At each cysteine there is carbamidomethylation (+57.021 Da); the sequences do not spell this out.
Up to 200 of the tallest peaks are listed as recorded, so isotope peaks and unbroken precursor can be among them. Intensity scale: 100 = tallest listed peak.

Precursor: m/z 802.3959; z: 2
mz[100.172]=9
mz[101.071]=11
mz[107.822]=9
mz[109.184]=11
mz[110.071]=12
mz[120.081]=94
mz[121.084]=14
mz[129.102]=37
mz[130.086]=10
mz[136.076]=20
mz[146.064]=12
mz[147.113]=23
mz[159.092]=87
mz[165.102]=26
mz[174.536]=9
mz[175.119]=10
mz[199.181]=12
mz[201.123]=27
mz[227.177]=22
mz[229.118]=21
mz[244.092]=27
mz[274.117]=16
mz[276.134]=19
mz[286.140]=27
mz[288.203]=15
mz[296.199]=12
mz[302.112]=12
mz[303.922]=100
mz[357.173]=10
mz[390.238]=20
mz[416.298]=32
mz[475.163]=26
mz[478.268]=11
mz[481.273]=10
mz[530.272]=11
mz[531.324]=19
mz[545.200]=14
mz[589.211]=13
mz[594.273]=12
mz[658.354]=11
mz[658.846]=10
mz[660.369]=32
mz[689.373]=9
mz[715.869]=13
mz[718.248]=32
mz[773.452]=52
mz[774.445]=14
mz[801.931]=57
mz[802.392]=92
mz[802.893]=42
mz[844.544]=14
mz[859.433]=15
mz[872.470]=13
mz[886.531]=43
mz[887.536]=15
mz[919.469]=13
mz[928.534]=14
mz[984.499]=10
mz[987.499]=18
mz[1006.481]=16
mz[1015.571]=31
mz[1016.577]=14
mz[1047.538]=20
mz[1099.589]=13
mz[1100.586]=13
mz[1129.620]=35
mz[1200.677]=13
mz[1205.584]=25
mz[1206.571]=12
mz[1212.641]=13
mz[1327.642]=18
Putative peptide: (ac)-MDWNEILEDIRK
Conf.: 0.99
PTMs: acetylation on the N-terminus; Formula: C70H110N18O23S; Monoisotopic mass: 1602.7712 Da; Intensity explained: 42%; Bond coverage: 10 of 11; Source protein: Apolipoprotein L 10A (Apol10a, Q8CCA5); Organism: Mus musculus; Neutral mass: 1602.777 Da
Interpreted peaks: y(1) (147.113), y(3) (416.298), y(4) (531.324), y(5) (660.369), y(6) (773.452), y(7) (886.531), y(8) (1015.571), y(9) (1129.620), y(10)++ (658.354), y(11)++ (715.869), b(3) (475.163), b(4) (589.211), b(5) (718.248), y(1)-H2O (129.102), y(1)-NH3 (130.086), a(1) (146.064), precursor++ (802.392), int. DWNE (545.200), W immonium (159.092), precursor++ M+1 (802.893), y(7) M+1 (887.536), y(8) M+1 (1016.577)

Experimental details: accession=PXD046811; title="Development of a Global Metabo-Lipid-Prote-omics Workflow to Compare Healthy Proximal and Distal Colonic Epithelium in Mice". The sample comes from Mus musculus. Sample details: genotype: wild type; health: healthy. The protease here was trypsin. For these measurements the instrument was Q Exactive HF-X and fragmentation was done by HCD.